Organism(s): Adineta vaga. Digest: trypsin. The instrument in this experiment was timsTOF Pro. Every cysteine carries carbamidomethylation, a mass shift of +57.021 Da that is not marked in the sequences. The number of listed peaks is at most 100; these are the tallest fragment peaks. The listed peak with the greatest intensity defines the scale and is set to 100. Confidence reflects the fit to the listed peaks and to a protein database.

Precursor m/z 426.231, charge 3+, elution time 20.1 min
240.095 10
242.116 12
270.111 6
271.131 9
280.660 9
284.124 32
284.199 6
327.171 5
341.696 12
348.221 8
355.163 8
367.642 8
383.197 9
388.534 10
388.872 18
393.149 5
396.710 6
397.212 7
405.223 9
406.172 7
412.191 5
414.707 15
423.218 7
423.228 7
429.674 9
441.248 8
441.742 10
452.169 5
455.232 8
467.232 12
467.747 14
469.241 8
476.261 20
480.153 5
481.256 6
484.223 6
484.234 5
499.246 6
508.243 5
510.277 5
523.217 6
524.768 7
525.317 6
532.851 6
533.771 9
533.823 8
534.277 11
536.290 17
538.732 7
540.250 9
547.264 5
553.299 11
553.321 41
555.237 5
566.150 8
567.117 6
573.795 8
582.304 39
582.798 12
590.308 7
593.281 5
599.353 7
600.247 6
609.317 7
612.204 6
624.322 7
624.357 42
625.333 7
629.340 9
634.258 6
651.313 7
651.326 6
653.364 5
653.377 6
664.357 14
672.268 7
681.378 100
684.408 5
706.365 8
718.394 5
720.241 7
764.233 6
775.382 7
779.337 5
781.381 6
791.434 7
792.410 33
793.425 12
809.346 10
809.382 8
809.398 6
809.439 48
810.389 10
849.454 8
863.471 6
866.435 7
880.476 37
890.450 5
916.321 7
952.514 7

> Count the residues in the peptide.
It has 12 residues.

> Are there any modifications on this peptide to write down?
Modifications to report: none.

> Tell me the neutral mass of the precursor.
1275.671 Da [(m/z − 1.00728) × 3].

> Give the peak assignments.
553.321 (y4); 624.357 (y5 +A); 681.378 (y6 +G); 809.439 (y7 +Q); 405.223 (y7^2); 880.476 (y8 +A); 476.261 (y9^2 +A); 533.771 (y10^2 +D); 582.304 (y11^2 +P); 388.534 (y11^3); 397.212 (b4); 536.290 (y4-NH3); 664.357 (y6-NH3); 792.410 (y7-NH3); 396.710 (y7-NH3^2); 467.747 (y9-NH3^2); 524.768 (y10-H2O^2); 573.795 (y11-NH3^2); 284.124 (internal-PDA); 355.163 (internal-PDAA); 534.277 (y10^2 isotope)

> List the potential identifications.
  LPDAAQGAQHIR - high, 99%